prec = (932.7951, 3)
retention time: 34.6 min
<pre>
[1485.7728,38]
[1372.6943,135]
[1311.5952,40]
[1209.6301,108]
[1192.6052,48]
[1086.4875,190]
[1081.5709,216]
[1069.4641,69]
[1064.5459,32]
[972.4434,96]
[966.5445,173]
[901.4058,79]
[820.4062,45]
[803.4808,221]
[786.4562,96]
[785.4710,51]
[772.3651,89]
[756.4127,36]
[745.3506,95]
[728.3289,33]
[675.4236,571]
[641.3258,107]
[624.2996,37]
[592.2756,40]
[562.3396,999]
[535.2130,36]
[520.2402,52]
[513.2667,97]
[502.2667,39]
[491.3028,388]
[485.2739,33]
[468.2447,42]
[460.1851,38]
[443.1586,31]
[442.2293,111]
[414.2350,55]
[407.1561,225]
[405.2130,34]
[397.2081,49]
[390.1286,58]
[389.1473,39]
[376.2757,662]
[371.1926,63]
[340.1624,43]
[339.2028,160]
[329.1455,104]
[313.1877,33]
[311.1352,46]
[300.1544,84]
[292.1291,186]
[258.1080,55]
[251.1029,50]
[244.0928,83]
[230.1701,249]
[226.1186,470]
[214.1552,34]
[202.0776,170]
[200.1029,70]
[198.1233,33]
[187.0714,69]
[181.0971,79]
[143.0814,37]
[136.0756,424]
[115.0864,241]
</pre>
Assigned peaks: y1 +K[+229.1629] (376.2757), y2 +D (491.3028), y3 +A (562.3396), y4 +I (675.4236), y5 +Q (803.4808), y6 +Y (966.5445), y7 +D (1081.5709), y8 +Q (1209.6301), y9 +Y (1372.6943), y10 +I (1485.7728), b2 +AA (143.0814), b3 +G (200.1029), b4 +E (329.1455), b5 +L (442.2293), b6 +A (513.2667), b7 +Q (641.3258), b8 +M (772.3651), b9 +E (901.4058), b10 +A (972.4434), b11 +N (1086.4875), b13 +PQ (1311.5952), y5-H2O (785.4710), y5-NH3 (786.4562), y7-NH3 (1064.5459), y8-NH3 (1192.6052), b4-H2O (311.1352), b7-NH3 (624.2996), b11-NH3 (1069.4641), a2 (115.0864), a5 (414.2350), a6 (485.2739), GE internal (187.0714), PQ-CO internal (198.1233), PQ internal (226.1186), QD internal (244.0928), AGE internal (258.1080), YQ internal (292.1291), GEL internal (300.1544), LAQ internal (313.1877), PQI internal (339.2028), NPQ internal (340.1624), AGEL internal (371.1926), QME internal (389.1473), QIY internal (405.2130), YQD internal (407.1561), AQME internal (460.1851), PQIY internal (502.2667), IYQD internal (520.2402), QDYQ internal (535.2130), PQIYQD internal (745.3506), Imm-Y (136.0756), tag ion (230.1701)
Proposed peptide: AAGELAQMEANPQIYQDYQIADK[+229.1629]
Chance of being right: 99%
Formula: C119[13C]4H191N30[15N]O41S | Matched intensity: 92% | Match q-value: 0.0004 | Order not shown by the fragments: P12-Q13

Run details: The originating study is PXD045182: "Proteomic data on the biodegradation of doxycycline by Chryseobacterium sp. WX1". Sample species: Chryseobacterium sp. P567. Proteolytic enzyme: trypsin. Fragmentation: HCD; instrument: Orbitrap Exploris 480.